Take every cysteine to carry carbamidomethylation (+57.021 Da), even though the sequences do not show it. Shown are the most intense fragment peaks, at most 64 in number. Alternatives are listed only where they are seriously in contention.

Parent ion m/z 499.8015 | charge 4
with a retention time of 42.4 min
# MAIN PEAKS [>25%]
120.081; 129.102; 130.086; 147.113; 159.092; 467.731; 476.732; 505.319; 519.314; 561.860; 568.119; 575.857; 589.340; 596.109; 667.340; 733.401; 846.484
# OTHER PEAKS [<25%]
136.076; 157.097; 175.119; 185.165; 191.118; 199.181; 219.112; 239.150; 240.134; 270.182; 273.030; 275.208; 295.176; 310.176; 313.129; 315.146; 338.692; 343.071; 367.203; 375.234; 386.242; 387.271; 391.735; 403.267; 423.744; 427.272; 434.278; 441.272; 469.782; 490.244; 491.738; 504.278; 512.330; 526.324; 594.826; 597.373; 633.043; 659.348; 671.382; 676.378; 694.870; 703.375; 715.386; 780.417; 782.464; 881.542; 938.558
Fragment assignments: 733.401 [y6]; 129.102 [a2]; 575.857 [b11²⁺]; 519.314 [b10²⁺]; 147.113 [y1]; 589.340 [y4]; 846.484 [y7]; 130.086 [y1-NH3]; 159.092 [imm(W)]; 441.272 [b8²⁺]; 275.208 [y2]; 659.348 [y5-NH3]; 938.558 [b9]; 676.378 [y5]; 715.386 [y6-H2O]; 469.782 [b9²⁺]; 423.744 [y7²⁺]; 315.146 [internal WQ]; 782.464 [b7]; 157.097 [b2]; 367.203 [y6²⁺]; 270.182 [internal GVL]; 512.330 [internal QKRV]; 295.176 [y4²⁺]; 633.043 [y17³⁺]; 386.242 [y3-NH3]; 338.692 [y5²⁺]; 403.267 [y3]; 391.735 [b7²⁺]
Leading candidate: VGNQKRVVGVLLGSWQKK (prob. 99%)
Calculated mass: 1995.1742 Da
Share of listed intensity explained: 53%
Bond coverage: 13 of 17
From protein: 26S proteasome non-ATPase regulatory subunit 7 (PSMD7, P51665)
Position in protein: 29-46
Neutral mass: 1995.177 Da
Order not fixed by the main ion series: N3-V7

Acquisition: Material from Homo sapiens was analysed. Digestion of the proteins employed trypsin. Tandem mass spectra were obtained by HCD.